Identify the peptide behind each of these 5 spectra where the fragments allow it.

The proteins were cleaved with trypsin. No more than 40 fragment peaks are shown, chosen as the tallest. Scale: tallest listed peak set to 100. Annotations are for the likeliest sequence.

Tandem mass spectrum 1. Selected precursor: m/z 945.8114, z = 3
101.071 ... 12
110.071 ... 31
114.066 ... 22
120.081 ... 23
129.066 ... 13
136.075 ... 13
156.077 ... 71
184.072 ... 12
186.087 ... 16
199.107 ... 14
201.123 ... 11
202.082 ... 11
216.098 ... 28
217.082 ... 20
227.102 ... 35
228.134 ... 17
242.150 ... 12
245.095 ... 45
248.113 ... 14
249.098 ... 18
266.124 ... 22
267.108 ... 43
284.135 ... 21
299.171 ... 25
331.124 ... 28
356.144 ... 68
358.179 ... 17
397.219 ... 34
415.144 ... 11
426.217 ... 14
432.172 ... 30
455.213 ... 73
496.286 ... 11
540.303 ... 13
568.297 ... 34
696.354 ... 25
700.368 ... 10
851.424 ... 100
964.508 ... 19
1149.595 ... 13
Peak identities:
- y1 +H, 156.077
- y2 +Q, 284.135
- y3 +I, 397.219
- y4 +V, 496.286
- y7 +PEE, 851.424
- y7²⁺, 426.217
- y8 +L, 964.508
- y10 +NA, 1149.595
- b2 +TN, 216.098
- b3 +D, 331.124
- b4 +T, 432.172
- y2-H2O, 266.124
- y2-NH3, 267.108
- b4-NH3, 415.144
- int AG, 129.066
- int NS-H2O, 184.072
- int AN, 186.087
- int TP, 199.107
- int SL, 201.123
- int NS, 202.082
- int DT, 217.082
- int PE, 227.102
- int LN, 228.134
- int IQ, 242.150
- int PM[Oxidation], 245.095
- int LNA, 299.171
- int PEE, 356.144
- int PM[Oxidation]I, 358.179
- int PEEV, 455.213
- int PEEVI, 568.297
- int PEEVIQ, 696.354
- Imm-Q, 101.071
- Imm-H, 110.071
Sequence: TNDTPM[Oxidation]IGTLAGANSLLNALPEEVIQH, fairly confident, 90%
Theoretical neutral mass: 2834.4120 Da | Backbone bonds with an ion: 10 of 26 | Order not fixed by the main ion series: T1-N2, P5-L17, N18-A19, P21-E23

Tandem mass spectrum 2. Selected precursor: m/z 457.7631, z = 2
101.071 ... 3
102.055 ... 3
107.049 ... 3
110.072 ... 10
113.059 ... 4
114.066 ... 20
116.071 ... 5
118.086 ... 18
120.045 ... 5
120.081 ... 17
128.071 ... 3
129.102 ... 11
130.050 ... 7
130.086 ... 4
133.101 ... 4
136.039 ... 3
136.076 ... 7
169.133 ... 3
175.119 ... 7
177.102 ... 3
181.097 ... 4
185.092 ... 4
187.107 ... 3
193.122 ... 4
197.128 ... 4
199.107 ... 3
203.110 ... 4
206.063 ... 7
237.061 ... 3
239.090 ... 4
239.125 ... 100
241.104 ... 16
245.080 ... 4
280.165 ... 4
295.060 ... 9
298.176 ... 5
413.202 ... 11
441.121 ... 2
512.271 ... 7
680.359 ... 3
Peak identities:
- y1 +V, 118.086
- b2 +VP, 197.128
- b3 +T, 298.176
- b5 +VD, 512.271
- b3-H2O, 280.165
- b7-H2O, 680.359
- a2, 169.133
Sequence: VPTVDVSVV, leaning, 75%

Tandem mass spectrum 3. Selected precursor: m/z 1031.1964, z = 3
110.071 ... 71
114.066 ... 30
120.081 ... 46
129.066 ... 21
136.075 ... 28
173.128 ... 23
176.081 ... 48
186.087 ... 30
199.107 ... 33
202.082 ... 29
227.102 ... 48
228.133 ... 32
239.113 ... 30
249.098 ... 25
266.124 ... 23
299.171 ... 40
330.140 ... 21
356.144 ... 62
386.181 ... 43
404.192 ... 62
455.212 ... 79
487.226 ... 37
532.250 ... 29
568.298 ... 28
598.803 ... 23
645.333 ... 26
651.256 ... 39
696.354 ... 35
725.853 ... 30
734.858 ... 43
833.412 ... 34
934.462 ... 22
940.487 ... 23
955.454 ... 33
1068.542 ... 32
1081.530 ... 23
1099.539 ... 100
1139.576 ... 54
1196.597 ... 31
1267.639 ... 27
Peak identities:
- y3 +HTF, 404.192
- y4 +Q, 532.250
- y5 +I, 645.333
- y9, 1099.539
- b4, 487.226
- b9, 955.454
- b10 +L, 1068.542
- b11 +A, 1139.576
- b12 +G, 1196.597
- b12²⁺, 598.803
- b13 +A, 1267.639
- b15²⁺ +NS, 734.858
- b19²⁺, 940.487
- y3-H2O, 386.181
- y9-H2O, 1081.530
- b15-H2O²⁺, 725.853
- int AG, 129.066
- int AN, 186.087
- int PE-CO, 199.107
- int NS, 202.082
- int PE, 227.102
- int NL, 228.133
- int HT, 239.113
- int QH, 266.124
- int NLA, 299.171
- int GANS, 330.140
- int PEE, 356.144
- int PEEV, 455.212
- int PEEVI, 568.298
- int PEEVIQ, 696.354
- Imm-H, 110.071
- Imm-F, 120.081
Sequence: TNDRPSIGNLAGANSLLNALPEEVIQHTF, fairly confident, 90%
Theoretical neutral mass: 3090.5734 Da | Backbone bonds with an ion: 12 of 28 | Order not fixed by the main ion series: T1-R4, P5-N9, N14-S15, L16-A19, P21-V24, H27-F29

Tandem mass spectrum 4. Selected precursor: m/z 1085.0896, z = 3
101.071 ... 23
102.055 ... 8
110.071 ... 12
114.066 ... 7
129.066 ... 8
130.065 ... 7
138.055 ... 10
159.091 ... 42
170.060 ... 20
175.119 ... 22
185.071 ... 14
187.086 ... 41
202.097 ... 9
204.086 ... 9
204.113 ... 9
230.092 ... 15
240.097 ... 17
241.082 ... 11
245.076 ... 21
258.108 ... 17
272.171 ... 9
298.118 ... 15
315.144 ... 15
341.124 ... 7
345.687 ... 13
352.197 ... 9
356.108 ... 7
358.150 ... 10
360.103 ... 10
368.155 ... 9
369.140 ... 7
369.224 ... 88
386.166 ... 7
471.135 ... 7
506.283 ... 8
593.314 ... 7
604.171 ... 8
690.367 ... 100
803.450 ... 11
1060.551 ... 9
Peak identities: nothing assigned
Sequence: no confident match

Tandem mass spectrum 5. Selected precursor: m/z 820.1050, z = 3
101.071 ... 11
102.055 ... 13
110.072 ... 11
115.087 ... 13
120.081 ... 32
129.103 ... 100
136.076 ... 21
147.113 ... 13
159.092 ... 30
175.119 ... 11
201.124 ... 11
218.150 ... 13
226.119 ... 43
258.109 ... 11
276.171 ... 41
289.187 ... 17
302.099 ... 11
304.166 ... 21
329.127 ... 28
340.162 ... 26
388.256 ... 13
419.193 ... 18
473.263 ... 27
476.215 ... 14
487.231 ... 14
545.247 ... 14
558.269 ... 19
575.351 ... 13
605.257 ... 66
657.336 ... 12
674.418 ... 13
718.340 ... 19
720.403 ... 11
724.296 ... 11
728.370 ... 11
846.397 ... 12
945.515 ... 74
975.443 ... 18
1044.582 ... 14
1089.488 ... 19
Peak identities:
- y1 +K, 147.113
- y2 +A, 218.150
- y3 +A, 289.187
- y4 +V, 388.256
- y7 +NFA, 720.403
- y9 +PQ, 945.515
- y9²⁺, 473.263
- y10 +V, 1044.582
- b2 +[Carbamidomethyl]-VF, 304.166
- b3 +D, 419.193
- b4 +G, 476.215
- b5 +E, 605.257
- b6 +L, 718.340
- b7 +Q, 846.397
- b8 +E, 975.443
- b10 +GG, 1089.488
- y2-NH3, 201.124
- a1, 129.103
- a2, 276.171
- int PQ, 226.119
- int QE, 258.109
- int DGE, 302.099
- int PQN, 340.162
- int PQNF, 487.231
- int PQNFA, 558.269
- int PQNFAV, 657.336
- Imm-Q, 101.071
- Imm-E, 102.055
- Imm-F, 120.081
Sequence: [Carbamidomethyl]-VFDGELQEGGVLIVPQNFAVAAK, leaning, 75%